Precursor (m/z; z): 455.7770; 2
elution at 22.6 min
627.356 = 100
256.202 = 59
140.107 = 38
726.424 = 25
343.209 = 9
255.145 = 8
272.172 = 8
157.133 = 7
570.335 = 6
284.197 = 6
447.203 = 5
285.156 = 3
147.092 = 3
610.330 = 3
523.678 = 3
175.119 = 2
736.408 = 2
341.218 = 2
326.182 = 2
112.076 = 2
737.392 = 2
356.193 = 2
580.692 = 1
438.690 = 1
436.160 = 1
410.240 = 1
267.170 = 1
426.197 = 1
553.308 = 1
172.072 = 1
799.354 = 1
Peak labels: 157.133 = a1 | 172.072 = int(GN) | 175.119 = y1 | 255.145 = y2-17 | 256.202 = a2 | 267.170 = b2-17 | 272.172 = y2 | 284.197 = b2 | 285.156 = int(GNI) | 326.182 = y3-17 | 341.218 = b3 | 343.209 = y3 | 356.193 = int(GNIA) | 553.308 = y5-17 | 570.335 = y5 | 610.330 = y6-17 | 627.356 = y6 | 726.424 = y7
Putative peptide: K[Propionyl]VGNIAPR (moderate, 75%); else [Propionyl]-KVGNIAPR (very low, 10%)
Positional isomers that this scan does not fully resolve.

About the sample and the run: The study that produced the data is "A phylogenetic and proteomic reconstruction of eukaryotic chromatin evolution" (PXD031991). Recorded for this sample: organism: Acanthamoeba castellanii; extract: acid-extracted histones. Proteins were cut into peptides with trypsin. Fragment spectra were generated by HCD and measured on Orbitrap Fusion Lumos.